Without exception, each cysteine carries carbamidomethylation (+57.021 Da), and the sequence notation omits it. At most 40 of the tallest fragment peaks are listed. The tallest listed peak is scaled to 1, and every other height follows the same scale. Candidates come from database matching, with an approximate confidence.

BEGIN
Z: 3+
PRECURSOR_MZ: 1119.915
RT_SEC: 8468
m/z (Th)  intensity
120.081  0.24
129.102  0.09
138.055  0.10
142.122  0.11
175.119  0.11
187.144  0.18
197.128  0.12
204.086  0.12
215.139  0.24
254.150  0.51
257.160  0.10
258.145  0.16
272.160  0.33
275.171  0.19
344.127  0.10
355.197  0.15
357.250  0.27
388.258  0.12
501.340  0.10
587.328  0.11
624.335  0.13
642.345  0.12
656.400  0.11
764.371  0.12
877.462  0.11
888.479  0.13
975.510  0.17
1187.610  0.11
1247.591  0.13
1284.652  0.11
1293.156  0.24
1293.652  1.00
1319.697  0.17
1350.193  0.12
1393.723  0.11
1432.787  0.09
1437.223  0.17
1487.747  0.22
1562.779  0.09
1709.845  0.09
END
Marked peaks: y2 +QK at 275.171 | y3 +I at 388.258 | y4 +L at 501.340 | y8 at 888.479 | y9 +S at 975.510 | y23 2+ at 1293.156 | b2 +LT at 215.139 | b3 +G at 272.160 | y1-H2O at 129.102 | y2-H2O at 257.160 | y2-NH3 at 258.145 | b2-H2O at 197.128 | b3-H2O at 254.150 | b7-H2O at 642.345 | a2 at 187.144 | int(PDM) at 344.127 | F immonium at 120.081
Candidate sequences:
1. LTGLTSSIPDMILGHLFSQEELSGNSELIQK: 90%
Elemental formula: C147H241N37O50S | Calculated monoisotopic mass: 3356.7174 Da | Bond coverage: 8 of 30 | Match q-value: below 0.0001 | Protein match: Protein NDRG2 (Ndrg2, Q9QYG0) | Position in protein: 186-216 | Residues whose order the peaks leave open: L1-T2, L4-I8, P9-L22, G24-E27, Q30-K31

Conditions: Organism: Mus musculus. Sample conditions: genotype: wild type; material: forebrain; extract: integral membrane fraction (carbonate-extracted); time: adult. The enzyme used for digestion was trypsin.